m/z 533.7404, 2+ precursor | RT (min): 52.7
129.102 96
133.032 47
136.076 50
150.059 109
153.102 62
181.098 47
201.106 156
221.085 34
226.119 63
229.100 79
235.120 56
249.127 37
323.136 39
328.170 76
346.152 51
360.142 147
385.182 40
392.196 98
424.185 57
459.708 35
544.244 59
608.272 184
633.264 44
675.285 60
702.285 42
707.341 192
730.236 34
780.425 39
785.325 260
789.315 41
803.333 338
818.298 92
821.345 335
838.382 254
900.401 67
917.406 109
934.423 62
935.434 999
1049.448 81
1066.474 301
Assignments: y1 at 150.059 | y3 at 392.196 | y5 at 608.272 | y6 at 707.341 | y7 at 838.382 | y8 at 935.434 | b2 at 229.100 | b3 at 360.142 | b6 at 675.285 | y8-NH3^2 at 459.708 | b8-NH3 at 900.401 | a2 at 201.106 | prec at 1066.474 | internal PMV at 328.170 | internal PMVTD at 544.244
Ranking:
* MPMVTDNKM (confidence 0.99)
Modified residues: none
Molecular formula: C43H75N11O14S3
Precursor error: +0.5 ppm
Explained intensity: 57%
Bonds covered: 6 of 8
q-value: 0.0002
Measured neutral mass: 1065.466 Da
Stretches of unproven order: T5-D6, N7-K8

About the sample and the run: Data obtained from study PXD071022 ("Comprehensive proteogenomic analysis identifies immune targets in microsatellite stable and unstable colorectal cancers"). In terms of species, the sample is from Homo sapiens. Keep in mind that nobody digested this sample with a protease before measuring it. Data acquired on Orbitrap Ascend.